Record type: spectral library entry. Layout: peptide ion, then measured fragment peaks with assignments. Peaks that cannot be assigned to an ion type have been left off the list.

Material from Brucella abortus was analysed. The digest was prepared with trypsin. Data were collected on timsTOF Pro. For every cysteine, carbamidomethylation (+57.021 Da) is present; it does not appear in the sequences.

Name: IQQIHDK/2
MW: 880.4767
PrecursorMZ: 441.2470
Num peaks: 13
214.158 17 a2
262.141 15 y2
366.178 22 int(IHD)
370.210 22 b3
384.706 22 y6^2+
399.202 71 y3
512.285 14 y4
622.335 30 y5-H2O
623.313 71 y5-NH3
640.343 100 y5
750.393 31 y6-H2O
751.376 91 y6-NH3
768.400 72 y6
How sure: 99%